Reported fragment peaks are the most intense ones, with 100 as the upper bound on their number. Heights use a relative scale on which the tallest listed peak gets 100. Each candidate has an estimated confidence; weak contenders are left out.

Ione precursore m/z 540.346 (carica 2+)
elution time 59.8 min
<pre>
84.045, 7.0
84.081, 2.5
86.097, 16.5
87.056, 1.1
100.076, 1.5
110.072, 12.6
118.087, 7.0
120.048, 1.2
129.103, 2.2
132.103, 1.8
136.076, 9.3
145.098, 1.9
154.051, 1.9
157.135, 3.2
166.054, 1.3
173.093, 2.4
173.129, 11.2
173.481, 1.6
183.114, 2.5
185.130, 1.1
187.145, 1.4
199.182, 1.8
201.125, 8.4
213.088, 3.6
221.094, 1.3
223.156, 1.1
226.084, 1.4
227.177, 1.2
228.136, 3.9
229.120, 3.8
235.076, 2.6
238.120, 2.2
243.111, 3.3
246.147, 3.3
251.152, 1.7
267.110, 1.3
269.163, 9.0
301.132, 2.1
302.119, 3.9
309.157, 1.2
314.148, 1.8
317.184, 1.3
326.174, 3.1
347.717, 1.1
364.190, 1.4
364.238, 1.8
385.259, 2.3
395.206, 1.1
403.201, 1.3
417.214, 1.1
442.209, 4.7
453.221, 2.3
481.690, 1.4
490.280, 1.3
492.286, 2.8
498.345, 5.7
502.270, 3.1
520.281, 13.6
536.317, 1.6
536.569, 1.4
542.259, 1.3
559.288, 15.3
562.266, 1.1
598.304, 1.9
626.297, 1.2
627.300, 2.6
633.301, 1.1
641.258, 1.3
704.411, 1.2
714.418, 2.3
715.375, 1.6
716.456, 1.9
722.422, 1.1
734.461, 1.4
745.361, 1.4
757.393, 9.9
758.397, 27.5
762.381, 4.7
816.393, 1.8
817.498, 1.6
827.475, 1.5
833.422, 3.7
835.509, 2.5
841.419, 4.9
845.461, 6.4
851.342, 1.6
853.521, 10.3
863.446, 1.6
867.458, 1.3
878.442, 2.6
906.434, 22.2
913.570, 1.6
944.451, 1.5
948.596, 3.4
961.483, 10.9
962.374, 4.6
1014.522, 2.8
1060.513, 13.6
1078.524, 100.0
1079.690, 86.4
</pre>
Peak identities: [(132.103, "y1"), (716.456, "y6"), (853.521, "y7"), (227.177, "b2"), (364.238, "b3"), (734.461, "b6"), (835.509, "b7"), (948.596, "b8"), (817.498, "b7-H2O"), (199.182, "a2"), (1079.690, "prec"), (84.045, "immonium E-H2O"), (84.081, "immonium K-NH3"), (86.097, "immonium L/I"), (110.072, "immonium H")]
Proposed peptide: ILHEKITIL 90%
PTMs: none; Theoretical neutral mass: 1078.6750 Da; Explained intensity: 27%; Backbone bonds with an ion: 5 of 8; From protein: ATP-binding cassette sub-family C member 4 (ABCC4, O15439); Position in protein: 581-589; Neutral mass: 1078.677 Da
Probable second peptide in the scan: SLYGVNQAQV (2+), giving y1 118.087, b2 201.125, y2 246.147, y3 317.184, b3 364.190, b5 520.281, y5 559.288, y7 715.375, b7 762.381, b8 833.422, y8 878.442, b9 961.483

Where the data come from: The sample derives from Homo sapiens. Sample conditions: run type: fraction series; strain: SK-N-MC expressing HLA-A*02:01; material: cells; health: Ewing sarcoma; treatment: untreated; extract: HLA class I peptides (bb7.2 immunoprecipitation); fraction: 5. Proteolytic digestion was not part of the sample preparation. Instrument | Orbitrap Fusion.